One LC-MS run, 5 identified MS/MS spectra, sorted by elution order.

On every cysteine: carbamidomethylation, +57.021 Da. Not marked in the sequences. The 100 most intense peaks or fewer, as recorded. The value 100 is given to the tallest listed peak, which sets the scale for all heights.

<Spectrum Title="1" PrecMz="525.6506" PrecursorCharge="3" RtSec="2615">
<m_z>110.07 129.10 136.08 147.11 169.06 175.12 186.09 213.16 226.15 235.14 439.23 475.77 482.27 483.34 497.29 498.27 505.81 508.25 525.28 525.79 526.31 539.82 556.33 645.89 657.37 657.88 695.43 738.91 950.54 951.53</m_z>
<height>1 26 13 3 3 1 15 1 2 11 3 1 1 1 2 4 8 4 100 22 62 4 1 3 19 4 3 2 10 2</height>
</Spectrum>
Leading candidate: GQVLVKPGSVKPHTK
Reliability: strong
Mods: none; Precursor mass error: -0.3 ppm; Bonds covered: 6 of 14; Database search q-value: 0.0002; Residues the ladder does not order: G1-Q2, L4-V5, P7-K11, P12-T14
Ions assigned:
Imm-H	110.07
y1-H2O	129.10
y1	147.11
b2-NH3	169.06
b2	186.09
y9++	475.77
y4	482.27
y10++	539.82
y12++	645.89
y13++	695.43
y9	950.54

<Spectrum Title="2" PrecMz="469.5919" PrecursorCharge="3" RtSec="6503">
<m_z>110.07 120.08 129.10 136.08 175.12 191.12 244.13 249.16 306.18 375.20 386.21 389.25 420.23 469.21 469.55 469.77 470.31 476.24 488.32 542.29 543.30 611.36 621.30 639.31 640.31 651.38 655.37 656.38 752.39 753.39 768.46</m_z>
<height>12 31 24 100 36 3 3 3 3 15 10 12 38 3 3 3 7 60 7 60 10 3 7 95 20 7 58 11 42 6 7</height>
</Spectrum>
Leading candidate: KDAAGVILYTAER
Reliability: very strong
Mods: none; Precursor mass error: -1.9 ppm; Bonds covered: 7 of 12; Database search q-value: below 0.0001; Organism: Pseudomonas putida; Residues the ladder does not order: K1-D2, A3-V6, A11-E12
Ions assigned:
Imm-Y	136.08
y1	175.12
b2	244.13
y3	375.20
y4	476.24
b6	542.29
b6 13C	543.30
y5-H2O	621.30
y5	639.31
y5 13C	640.31
b7	655.37
b7 13C	656.38
y6	752.39
y6 13C	753.39
b8	768.46

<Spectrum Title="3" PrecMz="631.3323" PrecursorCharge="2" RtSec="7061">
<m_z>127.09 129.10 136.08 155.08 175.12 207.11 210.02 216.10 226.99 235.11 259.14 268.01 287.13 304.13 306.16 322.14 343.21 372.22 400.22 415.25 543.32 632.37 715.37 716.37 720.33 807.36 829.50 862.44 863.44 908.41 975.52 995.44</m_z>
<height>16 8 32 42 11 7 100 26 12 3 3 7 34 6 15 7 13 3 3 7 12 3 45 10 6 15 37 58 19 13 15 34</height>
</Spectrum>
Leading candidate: TGGALFGDTVPAR
Reliability: very strong
Mods: none; Precursor mass error: +3.0 ppm; Bonds covered: 7 of 12; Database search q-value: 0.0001; Organism: Pseudomonas putida; Residues the ladder does not order: T1-G3, G7-D8, T9-V10, P11-A12
Ions assigned:
y1	175.12
b3	216.10
a4	259.14
b4	287.13
y3	343.21
a5	372.22
b5	400.22
y5	543.32
y7	715.37
y7 13C	716.37
y8	862.44
y8 13C	863.44
y9	975.52
Apparently also in the isolation window: GPLSTSGIEDMR (2+, m/z 631.80): b2 155.08, y2 306.16, y6 720.33, y7 807.36, y8 908.41, y9 995.44

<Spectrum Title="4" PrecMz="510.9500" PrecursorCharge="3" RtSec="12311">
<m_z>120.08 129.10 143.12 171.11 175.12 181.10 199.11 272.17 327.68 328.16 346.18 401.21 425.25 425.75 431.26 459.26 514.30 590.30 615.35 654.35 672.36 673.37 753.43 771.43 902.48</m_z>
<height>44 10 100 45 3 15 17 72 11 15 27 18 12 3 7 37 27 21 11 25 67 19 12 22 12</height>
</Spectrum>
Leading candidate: AVPTFLMVGTLEPR
Reliability: very strong
Mods: none; Precursor mass error: +0.4 ppm; Bonds covered: 9 of 13; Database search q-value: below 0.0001; Organism: Pseudomonas putida; Residues the ladder does not order: A1-V2, P3-L6
Ions assigned:
Imm-F	120.08
a2	143.12
b2	171.11
y1	175.12
int(PT-H2O)	181.10
int(PT)	199.11
y2	272.17
y6-H2O++	327.68
int(PTF-H2O)	328.16
int(PTF)	346.18
y3	401.21
int(PTFL)	459.26
y4	514.30
int(PTFLM)	590.30
y5	615.35
y6-H2O	654.35
y6	672.36
y6 13C	673.37
y7-H2O	753.43
y7	771.43
y8	902.48

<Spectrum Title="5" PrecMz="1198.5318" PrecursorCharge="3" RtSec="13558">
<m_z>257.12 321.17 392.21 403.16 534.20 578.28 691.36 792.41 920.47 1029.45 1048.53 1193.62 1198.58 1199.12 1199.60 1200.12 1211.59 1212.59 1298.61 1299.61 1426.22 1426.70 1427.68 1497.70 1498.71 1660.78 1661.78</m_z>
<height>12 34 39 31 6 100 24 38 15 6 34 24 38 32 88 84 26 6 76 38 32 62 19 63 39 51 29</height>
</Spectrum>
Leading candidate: QQYMFSMLSTDEVNQMYAQSYQQTLGEASSK
Reliability: strong
Mods: none; Precursor mass error: -1.7 ppm; Bonds covered: 14 of 30; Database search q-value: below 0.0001; Organism: Pseudomonas putida; Residues the ladder does not order: Y3-L8, S9-M16, G26-E27, S29-K31
Ions assigned:
b2	257.12
y3	321.17
y4	392.21
b3-NH3	403.16
b4-NH3	534.20
y6	578.28
y7	691.36
y8	792.41
y9	920.47
b8	1029.45
y10	1048.53
y11	1211.59
y11 13C	1212.59
y12	1298.61
y12 13C	1299.61
y13	1426.70
y14	1497.70
y14 13C	1498.71
y15	1660.78
y15 13C	1661.78

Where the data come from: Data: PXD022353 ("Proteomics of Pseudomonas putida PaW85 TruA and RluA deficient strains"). Material from Pseudomonas putida KT2440 was analysed. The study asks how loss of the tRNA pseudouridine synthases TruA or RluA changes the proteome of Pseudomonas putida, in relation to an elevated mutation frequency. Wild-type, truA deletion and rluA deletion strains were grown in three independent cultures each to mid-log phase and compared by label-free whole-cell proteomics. Conditions of this sample: strain: PaW85 (KT2440 isogenic); material: whole cells; genotype: wild type; medium: M9 glucose + casamino acids; time: mid-log phase. The peptides come from proteins digested with trypsin. Run on LTQ Orbitrap XL.